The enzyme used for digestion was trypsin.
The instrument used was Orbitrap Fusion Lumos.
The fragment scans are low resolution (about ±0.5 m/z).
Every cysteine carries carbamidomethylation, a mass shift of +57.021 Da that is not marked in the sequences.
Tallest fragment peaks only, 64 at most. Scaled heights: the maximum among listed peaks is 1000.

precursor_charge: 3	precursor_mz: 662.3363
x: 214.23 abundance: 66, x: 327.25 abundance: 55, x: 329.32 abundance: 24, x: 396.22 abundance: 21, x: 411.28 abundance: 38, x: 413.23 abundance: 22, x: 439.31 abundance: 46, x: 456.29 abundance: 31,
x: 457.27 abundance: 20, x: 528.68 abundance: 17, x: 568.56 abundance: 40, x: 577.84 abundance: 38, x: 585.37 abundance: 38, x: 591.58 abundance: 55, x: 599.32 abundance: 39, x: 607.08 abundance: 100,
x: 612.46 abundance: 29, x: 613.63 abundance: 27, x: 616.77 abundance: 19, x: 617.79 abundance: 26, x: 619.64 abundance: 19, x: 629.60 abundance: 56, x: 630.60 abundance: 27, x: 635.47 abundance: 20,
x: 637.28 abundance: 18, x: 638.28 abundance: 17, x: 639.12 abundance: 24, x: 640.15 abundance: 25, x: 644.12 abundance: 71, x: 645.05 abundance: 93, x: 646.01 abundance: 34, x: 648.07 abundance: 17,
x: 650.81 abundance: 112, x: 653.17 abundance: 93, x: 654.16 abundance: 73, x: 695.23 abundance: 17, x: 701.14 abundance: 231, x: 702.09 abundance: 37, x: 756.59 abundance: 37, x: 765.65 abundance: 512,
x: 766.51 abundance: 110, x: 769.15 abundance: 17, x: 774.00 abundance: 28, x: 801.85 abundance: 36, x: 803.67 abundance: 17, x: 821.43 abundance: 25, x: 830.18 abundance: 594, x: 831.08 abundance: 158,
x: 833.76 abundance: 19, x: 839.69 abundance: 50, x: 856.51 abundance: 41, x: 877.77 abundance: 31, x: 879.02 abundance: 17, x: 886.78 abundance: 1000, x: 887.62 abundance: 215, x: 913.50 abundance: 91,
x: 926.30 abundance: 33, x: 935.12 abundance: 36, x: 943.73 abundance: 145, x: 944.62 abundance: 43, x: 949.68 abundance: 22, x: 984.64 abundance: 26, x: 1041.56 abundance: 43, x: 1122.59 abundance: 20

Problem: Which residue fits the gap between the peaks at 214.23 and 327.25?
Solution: The spacing comes out at 113.02. That corresponds to leucine or isoleucine (L/I), residue mass 113.08.

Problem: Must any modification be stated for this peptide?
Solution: No modification to report.

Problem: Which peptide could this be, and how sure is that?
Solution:
1. VNLEESTGVENSPTGARPK: firm

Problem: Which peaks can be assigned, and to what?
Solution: 886.78 is y17²⁺, 830.18 is y16²⁺, 765.65 is y15²⁺, 701.14 is y14²⁺, 943.73 is y18²⁺, 607.08 is y12²⁺, 214.23 is b2, 327.25 is b3, 439.31 is b4-NH3, 585.37 is b5, 612.46 is y6-NH3

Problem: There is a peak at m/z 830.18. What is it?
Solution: The peak at m/z 830.18 belongs to y16²⁺, i.e. the last 16 residues (EESTGVENSPTGARPK), charge 2+.

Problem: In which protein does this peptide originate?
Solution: Sec1 family domain-containing protein 1 (Scfd1, Q62991), residues 287 to 305.

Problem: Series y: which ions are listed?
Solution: y12, y14, y15, y16, y17 and y18.